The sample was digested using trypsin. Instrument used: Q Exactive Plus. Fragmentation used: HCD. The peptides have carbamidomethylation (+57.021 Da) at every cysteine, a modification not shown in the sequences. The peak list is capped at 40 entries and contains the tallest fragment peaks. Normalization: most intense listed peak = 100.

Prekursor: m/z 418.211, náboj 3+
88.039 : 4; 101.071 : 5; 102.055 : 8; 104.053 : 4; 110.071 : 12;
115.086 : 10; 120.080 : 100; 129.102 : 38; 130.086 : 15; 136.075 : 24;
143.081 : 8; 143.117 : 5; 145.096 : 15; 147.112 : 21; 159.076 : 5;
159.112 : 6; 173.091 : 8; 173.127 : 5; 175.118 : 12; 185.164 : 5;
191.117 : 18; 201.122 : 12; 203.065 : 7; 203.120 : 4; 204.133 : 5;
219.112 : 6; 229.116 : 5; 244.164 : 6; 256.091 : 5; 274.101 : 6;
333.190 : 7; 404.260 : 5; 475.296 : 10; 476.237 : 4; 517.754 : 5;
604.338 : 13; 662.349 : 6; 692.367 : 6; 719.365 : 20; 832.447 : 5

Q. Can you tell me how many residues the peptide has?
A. Number of residues: 11.

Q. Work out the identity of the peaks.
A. [(147.112, "y1 +K"), (404.260, "y3 +TR"), (475.296, "y4 +A"), (604.338, "y5 +E"), (719.365, "y6 +D"), (832.447, "y7 +L"), (517.754, "y9 2+ +SD"), (219.112, "b2 +FA"), (129.102, "y1-H2O"), (130.086, "y1-NH3"), (191.117, "a2"), (145.096, "AT-CO internal"), (159.076, "AS internal"), (173.091, "AT internal"), (201.122, "DL-CO internal"), (203.065, "SD internal"), (229.116, "DL internal"), (256.091, "ASD-H2O internal"), (274.101, "ASD internal"), (88.039, "imm. D"), (102.055, "imm. E"), (120.080, "imm. F")]

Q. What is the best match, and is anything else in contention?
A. FASDLDEATRK
Est. probability: 99%
Other possibilities: none

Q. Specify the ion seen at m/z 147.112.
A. m/z 147.112, ion y1, the last residue (K), charge 1+.

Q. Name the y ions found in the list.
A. y1, y3, y4, y5, y6, y7 and y9.

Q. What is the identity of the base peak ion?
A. The signal at m/z 120.080 is annotated imm. F: the immonium ion of phenylalanine.

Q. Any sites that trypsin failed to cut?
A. No cut occurred after R10, so the count is 1.